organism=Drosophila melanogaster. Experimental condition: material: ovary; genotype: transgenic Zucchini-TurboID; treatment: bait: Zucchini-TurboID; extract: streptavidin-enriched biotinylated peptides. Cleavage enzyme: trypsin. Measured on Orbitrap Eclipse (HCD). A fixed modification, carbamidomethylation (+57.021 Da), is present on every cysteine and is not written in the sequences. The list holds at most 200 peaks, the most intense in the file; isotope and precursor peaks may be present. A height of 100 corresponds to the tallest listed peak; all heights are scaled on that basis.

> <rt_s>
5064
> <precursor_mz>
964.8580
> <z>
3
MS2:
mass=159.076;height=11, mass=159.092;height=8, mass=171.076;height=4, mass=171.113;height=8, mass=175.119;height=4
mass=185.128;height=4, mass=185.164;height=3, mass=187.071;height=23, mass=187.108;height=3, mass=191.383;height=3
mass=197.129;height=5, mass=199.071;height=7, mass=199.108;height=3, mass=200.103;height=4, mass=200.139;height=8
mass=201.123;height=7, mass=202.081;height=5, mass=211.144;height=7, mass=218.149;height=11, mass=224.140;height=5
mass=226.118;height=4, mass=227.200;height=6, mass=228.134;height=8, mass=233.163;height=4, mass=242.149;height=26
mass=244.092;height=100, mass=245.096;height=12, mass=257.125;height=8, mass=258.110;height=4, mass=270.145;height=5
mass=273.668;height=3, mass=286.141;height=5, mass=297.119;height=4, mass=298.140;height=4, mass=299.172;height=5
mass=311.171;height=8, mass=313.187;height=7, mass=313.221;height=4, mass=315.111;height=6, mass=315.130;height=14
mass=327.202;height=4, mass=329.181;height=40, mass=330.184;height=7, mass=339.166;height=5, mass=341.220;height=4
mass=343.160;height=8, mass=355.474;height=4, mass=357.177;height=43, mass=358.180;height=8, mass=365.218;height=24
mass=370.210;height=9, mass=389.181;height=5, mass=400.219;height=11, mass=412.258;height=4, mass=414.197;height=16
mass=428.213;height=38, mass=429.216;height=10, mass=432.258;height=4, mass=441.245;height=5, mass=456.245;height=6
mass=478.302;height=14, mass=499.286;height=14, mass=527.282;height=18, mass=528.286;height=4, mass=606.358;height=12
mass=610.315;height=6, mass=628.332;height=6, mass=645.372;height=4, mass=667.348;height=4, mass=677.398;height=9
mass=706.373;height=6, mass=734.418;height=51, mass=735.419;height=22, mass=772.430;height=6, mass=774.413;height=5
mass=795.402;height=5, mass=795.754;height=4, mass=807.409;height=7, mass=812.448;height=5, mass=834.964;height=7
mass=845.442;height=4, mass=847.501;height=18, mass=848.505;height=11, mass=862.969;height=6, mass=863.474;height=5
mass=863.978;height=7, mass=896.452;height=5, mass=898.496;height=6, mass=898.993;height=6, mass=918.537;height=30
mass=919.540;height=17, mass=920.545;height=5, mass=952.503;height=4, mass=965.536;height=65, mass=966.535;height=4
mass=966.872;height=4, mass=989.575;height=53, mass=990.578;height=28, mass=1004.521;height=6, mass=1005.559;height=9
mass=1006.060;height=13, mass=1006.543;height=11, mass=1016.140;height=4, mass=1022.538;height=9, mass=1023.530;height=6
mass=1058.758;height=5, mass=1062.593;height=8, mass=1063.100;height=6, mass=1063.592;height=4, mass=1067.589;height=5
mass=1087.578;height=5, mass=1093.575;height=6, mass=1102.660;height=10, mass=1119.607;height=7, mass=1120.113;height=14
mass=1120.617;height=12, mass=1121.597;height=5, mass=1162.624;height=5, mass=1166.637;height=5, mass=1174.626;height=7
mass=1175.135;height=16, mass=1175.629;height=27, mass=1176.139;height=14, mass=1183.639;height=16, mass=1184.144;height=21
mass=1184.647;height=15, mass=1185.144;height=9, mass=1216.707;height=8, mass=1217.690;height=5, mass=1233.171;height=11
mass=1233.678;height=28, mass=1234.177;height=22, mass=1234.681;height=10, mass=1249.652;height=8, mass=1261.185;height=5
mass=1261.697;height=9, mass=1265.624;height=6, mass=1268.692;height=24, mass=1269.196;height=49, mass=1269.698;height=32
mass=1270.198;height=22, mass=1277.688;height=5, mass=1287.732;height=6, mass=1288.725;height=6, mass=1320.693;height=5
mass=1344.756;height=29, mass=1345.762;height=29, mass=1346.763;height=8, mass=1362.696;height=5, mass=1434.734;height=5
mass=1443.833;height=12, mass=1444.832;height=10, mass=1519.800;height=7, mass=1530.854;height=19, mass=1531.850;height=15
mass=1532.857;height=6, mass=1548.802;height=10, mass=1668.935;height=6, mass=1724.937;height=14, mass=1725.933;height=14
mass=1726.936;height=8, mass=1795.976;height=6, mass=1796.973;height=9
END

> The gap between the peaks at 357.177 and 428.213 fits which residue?
A gap of 71.036 fits alanine (A), residue mass 71.037.

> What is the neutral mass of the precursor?
M = (m/z − 1.00728) × 3 = 2891.552 Da.

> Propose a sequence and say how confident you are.
#1 DAGIAVQDITLAGHSVGANIAALGAQLFAK, high

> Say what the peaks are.
218.15,y2
365.22,y3
478.30,y4
606.36,y5
677.40,y6
734.42,y7
847.50,y8
918.54,y9
989.58,y10
1102.66,y11
1216.71,y12
1287.73,y13
1344.76,y14
1443.83,y15
1530.85,y16
1724.94,y18
862.97,y18^2
1795.98,y19
898.50,y19^2
1005.56,y21^2
1119.61,y23^2
1183.64,y24^2
1233.17,y25^2
1268.69,y26^2
187.07,b2
244.09,b3
357.18,b4
428.21,b5
527.28,b6
1362.70,b14
1548.80,b16
952.50,b20^2
200.14,y2-H2O
201.12,y2-NH3
1174.63,y24-H2O^2
1175.14,y24-NH3^2
339.17,b4-H2O
159.08,a2
329.18,a4
400.22,a5
499.29,a6
171.11,int GI
185.13,int IA
187.11,int SV
200.10,int AQ
228.13,int VQ
242.15,int QL
257.13,int GAQ
299.17,int AVQ
313.19,int AQL
341.22,int GIAV
343.16,int VQD
370.21,int ANIA
414.20,int AVQD
456.25,int VQDI
245.10,b3+i
330.18,a4+i
358.18,b4+i
429.22,b5+i
528.29,b6+i
735.42,y7+i
848.51,y8+i
863.47,y18^2+i
863.98,y18^2+2i
898.99,y19^2+i
919.54,y9+i
920.55,y9+2i
990.58,y10+i
1006.06,y21^2+i
1120.11,y23^2+i
1120.62,y23^2+2i
1175.63,y24-NH3^2+i
1176.14,y24-NH3^2+2i
1184.14,y24^2+i
1184.65,y24^2+2i
1185.14,y24^2+3i
1233.68,y25^2+i
1234.18,y25^2+2i
1234.68,y25^2+3i
1269.20,y26^2+i
1269.70,y26^2+2i
1270.20,y26^2+3i
1288.73,y13+i
1345.76,y14+i
1346.76,y14+2i
1444.83,y15+i
1531.85,y16+i
1532.86,y16+2i
1725.93,y18+i
1726.94,y18+2i
1796.97,y19+i